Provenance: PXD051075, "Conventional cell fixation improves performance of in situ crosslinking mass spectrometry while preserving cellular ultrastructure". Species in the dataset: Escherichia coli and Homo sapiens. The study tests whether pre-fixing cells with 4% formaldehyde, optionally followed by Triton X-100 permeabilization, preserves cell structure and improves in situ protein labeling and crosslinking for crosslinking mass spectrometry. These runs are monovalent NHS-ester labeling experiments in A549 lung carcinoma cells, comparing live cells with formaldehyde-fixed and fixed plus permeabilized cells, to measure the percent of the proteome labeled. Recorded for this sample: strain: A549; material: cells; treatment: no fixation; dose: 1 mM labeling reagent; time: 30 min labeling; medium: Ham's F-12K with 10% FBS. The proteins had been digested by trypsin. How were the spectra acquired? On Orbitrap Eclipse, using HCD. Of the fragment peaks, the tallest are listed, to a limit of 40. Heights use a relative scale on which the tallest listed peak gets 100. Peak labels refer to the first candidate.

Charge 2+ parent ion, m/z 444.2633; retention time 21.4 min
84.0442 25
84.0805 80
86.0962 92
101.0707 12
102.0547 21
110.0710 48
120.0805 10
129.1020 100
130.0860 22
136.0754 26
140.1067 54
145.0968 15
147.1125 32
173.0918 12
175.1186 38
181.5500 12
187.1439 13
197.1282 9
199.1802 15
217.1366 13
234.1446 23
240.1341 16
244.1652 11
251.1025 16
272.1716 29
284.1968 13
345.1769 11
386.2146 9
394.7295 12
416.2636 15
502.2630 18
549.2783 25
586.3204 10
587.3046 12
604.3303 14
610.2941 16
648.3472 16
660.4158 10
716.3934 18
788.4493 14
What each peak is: 147.11 = y1 +K | 234.14 = y2 +S | 604.33 = y5 +QIE | 788.45 = y6 +K[Propionyl] | 394.73 = y6 2+ | 284.20 = b2 +VK[Propionyl] | 129.10 = y1-H2O | 130.09 = y1-NH3 | 345.18 = y3-H2O | 586.32 = y5-H2O | 587.30 = y5-NH3 | 386.21 = y6-NH3 2+ | 84.04 = E-H2O immonium | 84.08 = K-NH3 immonium | 86.10 = L/I immonium | 101.07 = Q immonium | 102.05 = E immonium
Proposed peptide: VK[Propionyl]QIESK
Conf.: 90%
Modifications: propionylation on K2; Chemical formula: C39H70N10O13; Matched intensity: 52%; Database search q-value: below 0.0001; Source protein: Thioredoxin (TXN, P10599); Position in protein: 2-8; Taxon: Homo sapiens